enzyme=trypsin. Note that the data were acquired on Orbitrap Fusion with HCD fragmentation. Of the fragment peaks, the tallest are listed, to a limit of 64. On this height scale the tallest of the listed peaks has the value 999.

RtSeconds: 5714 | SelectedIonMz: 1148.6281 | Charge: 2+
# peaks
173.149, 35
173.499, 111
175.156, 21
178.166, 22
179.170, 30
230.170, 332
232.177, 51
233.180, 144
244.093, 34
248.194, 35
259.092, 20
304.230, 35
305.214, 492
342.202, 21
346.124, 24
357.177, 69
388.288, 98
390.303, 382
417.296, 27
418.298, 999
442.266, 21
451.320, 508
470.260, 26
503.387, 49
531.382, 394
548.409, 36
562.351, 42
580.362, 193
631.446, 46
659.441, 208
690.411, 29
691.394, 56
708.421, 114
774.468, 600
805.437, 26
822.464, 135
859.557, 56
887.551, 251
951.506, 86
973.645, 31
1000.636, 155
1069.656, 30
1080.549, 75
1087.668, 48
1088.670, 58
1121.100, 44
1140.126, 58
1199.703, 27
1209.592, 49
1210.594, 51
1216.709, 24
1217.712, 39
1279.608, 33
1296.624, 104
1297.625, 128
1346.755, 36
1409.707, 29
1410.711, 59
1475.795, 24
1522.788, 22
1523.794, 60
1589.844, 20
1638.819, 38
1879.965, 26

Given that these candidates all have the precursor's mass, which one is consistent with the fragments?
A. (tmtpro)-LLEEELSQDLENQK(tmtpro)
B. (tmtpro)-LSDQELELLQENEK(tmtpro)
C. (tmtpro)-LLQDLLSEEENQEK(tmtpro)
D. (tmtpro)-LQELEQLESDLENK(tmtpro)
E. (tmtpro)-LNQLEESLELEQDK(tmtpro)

C, (tmtpro)-LLQDLLSEEENQEK(tmtpro). Match counts for b and y ions: 4 for A, 4 for B, 18 for C, 2 for D and 3 for E.

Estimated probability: 99%
Fragment matches: 418.298 (b1), 774.468 (b4), 451.320 (y1), 305.214 (intact tag), 531.382 (b2), 390.303 (a1), 887.551 (b5), 659.441 (b3), 580.362 (y2), 1000.636 (b6), 822.464 (y4), 1297.625 (y8 isotope), 708.421 (y3), 1296.624 (y8), 951.506 (y5), 1080.549 (y6), 357.177 (int. LQD), 1088.670 (b7 isotope), 1140.126 (p-NH3++), 859.557 (a5), 691.394 (y3-NH3), 1210.594 (y7 isotope), 1209.592 (y7), 503.387 (a2), 1087.668 (b7), 631.446 (a3), 562.351 (y2-H2O), 244.093 (int. QD), 1279.608 (y8-NH3), 1069.656 (b7-H2O), 1409.707 (y9), 690.411 (y3-H2O), 805.437 (y4-NH3), 470.260 (int. LQDL), 1216.709 (b8), 346.124 (int. SEE), 1522.788 (y10), 342.202 (int. DLL), 259.092 (int. EE)